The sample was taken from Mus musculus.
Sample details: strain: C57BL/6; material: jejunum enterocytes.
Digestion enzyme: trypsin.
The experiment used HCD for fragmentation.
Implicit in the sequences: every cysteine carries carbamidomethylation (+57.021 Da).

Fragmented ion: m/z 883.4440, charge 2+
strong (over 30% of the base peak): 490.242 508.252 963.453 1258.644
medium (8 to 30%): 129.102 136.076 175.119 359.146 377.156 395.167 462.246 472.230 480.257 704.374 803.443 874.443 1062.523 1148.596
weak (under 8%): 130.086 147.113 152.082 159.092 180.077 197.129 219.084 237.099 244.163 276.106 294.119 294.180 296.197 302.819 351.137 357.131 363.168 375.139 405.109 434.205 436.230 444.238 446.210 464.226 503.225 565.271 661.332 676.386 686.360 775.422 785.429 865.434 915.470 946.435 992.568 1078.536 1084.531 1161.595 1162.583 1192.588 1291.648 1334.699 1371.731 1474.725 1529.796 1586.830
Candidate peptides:
#1 (ac)-HGGTIPVVPTAEFQDR (90%)
PTMs: acetylation on the N-terminus
Molecular formula: C78H120N22O25
Precursor mass error: -3.4 ppm
Cleavages seen: 10 of 15
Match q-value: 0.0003
Neutral mass: 1764.873 Da
Order not shown by the fragments: P9-E12, F13-D15
Ions assigned: 152.082 -> a1, 175.119 -> y1, 180.077 -> b1, 197.129 -> int(PV), 237.099 -> b2, 276.106 -> b3-H2O, 294.119 -> b3, 296.197 -> int(PVV), 377.156 -> b4-H2O, 395.167 -> b4, 480.257 -> a5, 490.242 -> b5-H2O, 508.252 -> b5, 565.271 -> y4, 704.374 -> b7, 785.429 -> b8-H2O, 803.443 -> b8, 874.443 -> p-H2O²⁺, 946.435 -> y8-NH3, 963.453 -> y8, 1062.523 -> y9, 1161.595 -> y10, 1258.644 -> y11, 1371.731 -> y12, 1529.796 -> y14, 1586.830 -> y15